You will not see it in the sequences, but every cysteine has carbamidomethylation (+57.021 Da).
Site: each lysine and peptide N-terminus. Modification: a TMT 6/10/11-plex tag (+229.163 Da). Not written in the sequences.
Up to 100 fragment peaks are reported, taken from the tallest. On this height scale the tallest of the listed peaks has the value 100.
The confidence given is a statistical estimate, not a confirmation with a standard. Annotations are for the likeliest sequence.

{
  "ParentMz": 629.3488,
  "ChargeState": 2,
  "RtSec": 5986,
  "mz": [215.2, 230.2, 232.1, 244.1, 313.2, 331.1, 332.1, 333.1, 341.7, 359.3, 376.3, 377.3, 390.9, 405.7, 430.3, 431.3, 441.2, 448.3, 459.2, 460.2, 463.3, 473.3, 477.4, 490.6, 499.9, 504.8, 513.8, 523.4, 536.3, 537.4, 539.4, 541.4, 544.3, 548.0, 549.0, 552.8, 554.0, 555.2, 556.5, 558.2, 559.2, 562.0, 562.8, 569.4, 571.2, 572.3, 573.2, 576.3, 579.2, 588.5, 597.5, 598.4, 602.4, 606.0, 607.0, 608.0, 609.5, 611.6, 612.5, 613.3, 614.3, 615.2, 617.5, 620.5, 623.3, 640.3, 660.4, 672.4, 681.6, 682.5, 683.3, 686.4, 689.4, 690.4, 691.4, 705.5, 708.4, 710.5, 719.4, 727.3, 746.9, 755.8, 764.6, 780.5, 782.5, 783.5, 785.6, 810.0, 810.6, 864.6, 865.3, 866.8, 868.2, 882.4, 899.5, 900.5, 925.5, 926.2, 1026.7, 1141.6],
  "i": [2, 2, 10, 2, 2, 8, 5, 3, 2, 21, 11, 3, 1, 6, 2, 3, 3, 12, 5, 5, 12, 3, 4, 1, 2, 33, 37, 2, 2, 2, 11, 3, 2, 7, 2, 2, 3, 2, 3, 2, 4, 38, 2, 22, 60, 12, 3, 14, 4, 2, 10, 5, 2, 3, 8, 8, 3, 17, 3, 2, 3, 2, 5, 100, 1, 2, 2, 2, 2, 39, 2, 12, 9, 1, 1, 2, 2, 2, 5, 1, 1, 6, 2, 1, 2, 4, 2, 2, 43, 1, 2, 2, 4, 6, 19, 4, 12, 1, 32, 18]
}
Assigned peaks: 620.5 p-H2O 2+, 810.6 b5, 682.5 b4, 1026.7 b7, 569.4 b3, 359.3 b1, 899.5 y8, 576.3 y5, 925.5 b6, 448.3 y4, 232.1 y2, 689.4 y6, 559.2 y5-NH3, 900.5 y8 13C, 431.3 y4-NH3, 541.4 a3, 683.3 b4 13C, 558.2 y5-H2O, 782.5 a5, 430.3 y4-H2O, 690.4 y6 13C
Interpretation: EPLLQDTNV - 99%
Matched intensity: 43%; Organism: Homo sapiens; Measured neutral mass: 1256.683 Da

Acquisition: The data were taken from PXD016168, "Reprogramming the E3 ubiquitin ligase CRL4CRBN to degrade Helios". Source organism: Homo sapiens. Experimental condition: run type: fraction series; strain: Jurkat; material: cells; health: T-cell acute lymphoblastic leukemia cell line; time: 4 hours; tmt channels: vehicle (DMSO) x3, ALV1 1 µM, ALV2 1 µM; fraction: 8. Protease used: trypsin. The fragmentation method was CID, and the measurements were made on Orbitrap Fusion Lumos. Fragment m/z values are accurate only to about 0.5.